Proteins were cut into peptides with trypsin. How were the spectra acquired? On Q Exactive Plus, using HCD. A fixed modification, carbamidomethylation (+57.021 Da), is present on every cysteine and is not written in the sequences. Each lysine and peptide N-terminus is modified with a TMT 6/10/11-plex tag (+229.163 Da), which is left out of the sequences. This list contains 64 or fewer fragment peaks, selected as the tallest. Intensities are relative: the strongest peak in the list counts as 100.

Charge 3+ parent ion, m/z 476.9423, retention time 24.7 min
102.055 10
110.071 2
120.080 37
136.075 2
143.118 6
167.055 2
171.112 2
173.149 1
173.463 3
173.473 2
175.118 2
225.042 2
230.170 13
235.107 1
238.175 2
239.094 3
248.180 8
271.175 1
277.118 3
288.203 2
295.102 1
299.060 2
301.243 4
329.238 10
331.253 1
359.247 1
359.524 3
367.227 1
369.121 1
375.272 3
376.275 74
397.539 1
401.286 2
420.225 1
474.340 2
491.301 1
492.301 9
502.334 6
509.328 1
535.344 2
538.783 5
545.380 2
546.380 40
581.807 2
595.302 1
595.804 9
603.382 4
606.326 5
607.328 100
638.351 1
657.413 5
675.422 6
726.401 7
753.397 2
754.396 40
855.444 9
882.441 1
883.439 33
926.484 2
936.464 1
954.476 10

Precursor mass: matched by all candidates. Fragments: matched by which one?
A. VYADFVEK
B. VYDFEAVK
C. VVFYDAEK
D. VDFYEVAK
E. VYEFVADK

B fits best.

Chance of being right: 99%
Identified fragments: 102.055 imm. E; 120.080 imm. F; 136.075 imm. Y; 143.118 int AV-CO; 171.112 int AV; 230.170 intact tag; 238.175 y2^2; 277.118 int FE; 301.243 a1; 329.238 b1; 359.247 y1-NH3; 376.275 y1; 492.301 b2; 546.380 y3; 607.328 b3; 657.413 y4-H2O; 675.422 y4; 726.401 a4; 754.396 b4; 855.444 a5; 883.439 b5; 926.484 a6; 936.464 b6-H2O; 954.476 b6